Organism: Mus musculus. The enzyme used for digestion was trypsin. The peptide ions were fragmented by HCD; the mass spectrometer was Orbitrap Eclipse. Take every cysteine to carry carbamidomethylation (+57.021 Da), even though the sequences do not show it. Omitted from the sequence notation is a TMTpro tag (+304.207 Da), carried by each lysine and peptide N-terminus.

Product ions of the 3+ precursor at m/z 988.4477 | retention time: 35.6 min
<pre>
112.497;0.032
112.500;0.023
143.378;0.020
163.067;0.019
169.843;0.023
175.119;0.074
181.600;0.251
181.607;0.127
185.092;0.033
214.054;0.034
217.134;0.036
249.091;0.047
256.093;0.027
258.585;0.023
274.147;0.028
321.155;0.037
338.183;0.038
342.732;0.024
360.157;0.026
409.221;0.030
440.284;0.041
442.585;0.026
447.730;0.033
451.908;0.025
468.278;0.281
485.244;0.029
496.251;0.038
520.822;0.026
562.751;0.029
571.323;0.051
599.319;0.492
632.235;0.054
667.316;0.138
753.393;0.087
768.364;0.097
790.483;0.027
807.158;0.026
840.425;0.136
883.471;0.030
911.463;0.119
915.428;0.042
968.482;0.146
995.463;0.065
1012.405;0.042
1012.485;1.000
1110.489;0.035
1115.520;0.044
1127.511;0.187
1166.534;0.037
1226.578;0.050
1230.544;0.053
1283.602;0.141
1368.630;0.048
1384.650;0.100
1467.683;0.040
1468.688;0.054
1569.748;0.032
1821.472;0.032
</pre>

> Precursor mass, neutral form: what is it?
A neutral mass of 2962.321 Da follows from (m/z − 1.00728) × 3.

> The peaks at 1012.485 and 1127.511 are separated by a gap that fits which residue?
Here the gap is 115.026, a match for aspartate (D) with its residue mass of 115.027.

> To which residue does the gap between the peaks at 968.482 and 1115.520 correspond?
With a residue mass of 147.035, methionine (M) with oxidation matches the gap of 147.038.

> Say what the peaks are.
175.119 [y1 +R], 338.183 [y2 +Y], 409.221 [y3 +A], 496.251 [y4 +S], 667.316 [y6 +GN], 768.364 [y7 +T], 915.428 [y8 +F], 1012.485 [y9 +P], 1127.511 [y10 +D], 1226.578 [y11 +V], 1283.602 [y12 +G], 1384.650 [y13 +T], 468.278 [b1 +Y], 599.319 [b2 +M], 753.393 [b4 +PG], 840.425 [b5 +S], 911.463 [b6 +A], 968.482 [b7 +G], 1115.520 [b8 +M[Oxidation]], 1230.544 [b9 +D], 321.155 [y2-NH3], 995.463 [y9-NH3], 1110.489 [y10-NH3], 1467.683 [y14-CH4SO], 440.284 [a1], 571.323 [a2], 883.471 [a6], 249.091 [internal-TM[Oxidation]], 360.157 [internal-DPF], 1468.688 [y14-CH4SO+i]

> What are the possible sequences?
YMPGSAGM[Oxidation]DTTM[Oxidation]TGVDPFTGNSAYR (99%)

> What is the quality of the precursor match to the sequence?
Expected m/z 988.4442; deviation +3.5 ppm.

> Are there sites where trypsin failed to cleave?
No site was missed.

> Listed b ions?
b1, b2, b4, b5, b6, b7, b8 and b9.

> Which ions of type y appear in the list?
y1, y2, y3, y4, y6, y7, y8, y9, y10, y11, y12 and y13.